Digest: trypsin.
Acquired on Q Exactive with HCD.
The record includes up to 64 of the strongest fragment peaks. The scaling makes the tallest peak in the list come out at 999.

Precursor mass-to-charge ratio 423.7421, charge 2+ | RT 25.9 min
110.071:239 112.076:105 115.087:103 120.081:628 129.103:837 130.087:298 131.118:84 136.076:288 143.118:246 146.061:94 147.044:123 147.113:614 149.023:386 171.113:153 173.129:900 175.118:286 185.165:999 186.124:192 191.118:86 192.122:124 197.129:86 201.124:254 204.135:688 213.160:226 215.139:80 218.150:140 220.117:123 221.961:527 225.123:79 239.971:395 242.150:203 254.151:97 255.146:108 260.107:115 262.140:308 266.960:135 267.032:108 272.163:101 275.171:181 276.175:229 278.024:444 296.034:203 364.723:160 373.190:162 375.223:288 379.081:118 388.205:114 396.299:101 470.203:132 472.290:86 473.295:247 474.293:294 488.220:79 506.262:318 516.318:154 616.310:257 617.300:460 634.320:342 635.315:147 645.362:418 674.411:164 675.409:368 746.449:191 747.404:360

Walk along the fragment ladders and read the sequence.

Precursor at m/z 423.7421 and 2+, hence neutral mass 845.470 Da.

Reading the y ions from the C-terminus, with water plus a proton (19.018) as the start:
y1 147.113: +128.095 = K
y2 262.140: +115.027 = D
y3 375.223: +113.083 = L/I
y4 506.262: +131.039 = M
y5 634.320: +128.058 = Q
y6 747.404: +113.084 = L/I
Between the last y ion and the whole peptide (MH+): 99.07 = V

Peptide matched to the spectrum: VLQMLDK, computed mass 845.468 Da. The masses do not tell L from I, so that choice is not read from the ladders.

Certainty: 99%
Fragment assignments: 129.103: y1-H2O, 130.087: y1-NH3, 147.113: y1, 185.165: a2, 213.160: b2, 262.140: y2, 373.190: internal LQM, 375.223: y3, 506.262: y4, 616.310: y5-H2O, 617.300: y5-NH3, 634.320: y5, 747.404: y6